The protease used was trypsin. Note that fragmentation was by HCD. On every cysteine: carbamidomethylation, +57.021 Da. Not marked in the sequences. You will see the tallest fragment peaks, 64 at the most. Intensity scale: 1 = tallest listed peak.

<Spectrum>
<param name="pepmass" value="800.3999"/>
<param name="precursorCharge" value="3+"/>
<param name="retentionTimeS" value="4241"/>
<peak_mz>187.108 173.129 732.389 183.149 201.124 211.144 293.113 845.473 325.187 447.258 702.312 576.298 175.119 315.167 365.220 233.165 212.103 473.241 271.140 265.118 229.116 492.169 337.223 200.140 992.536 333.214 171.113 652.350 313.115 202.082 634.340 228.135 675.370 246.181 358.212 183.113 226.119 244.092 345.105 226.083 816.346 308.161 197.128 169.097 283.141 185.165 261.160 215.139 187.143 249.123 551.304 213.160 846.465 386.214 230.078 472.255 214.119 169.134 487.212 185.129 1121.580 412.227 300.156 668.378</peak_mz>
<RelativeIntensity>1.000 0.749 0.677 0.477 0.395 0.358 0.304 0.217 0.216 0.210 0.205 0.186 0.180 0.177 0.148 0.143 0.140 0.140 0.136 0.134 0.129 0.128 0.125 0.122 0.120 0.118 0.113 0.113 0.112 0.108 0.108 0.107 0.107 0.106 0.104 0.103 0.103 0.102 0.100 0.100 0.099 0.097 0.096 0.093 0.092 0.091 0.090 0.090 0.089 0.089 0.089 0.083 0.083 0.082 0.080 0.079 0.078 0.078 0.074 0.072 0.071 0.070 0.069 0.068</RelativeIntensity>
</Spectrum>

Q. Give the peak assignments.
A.
173.13: a(2)+
732.39: y(7)+
201.12: b(2)+
845.47: y(8)+
325.19: int(INP)
447.26: y(4)+
702.31: int(PIFDND)
576.30: y(5)+
315.17: b(3)+
473.24: int(PIFD)
492.17: int(FDND)
992.54: y(9)+
333.21: y(3)+
675.37: y(6)+
246.18: y(2)+
358.21: int(PIF)
183.11: b(2)-H2O+
345.11: int(DND)
472.26: int(NPIF)
1121.58: y(10)+

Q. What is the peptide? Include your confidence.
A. SINPIFDNDVYEFLGVENSVK
Probability: 99%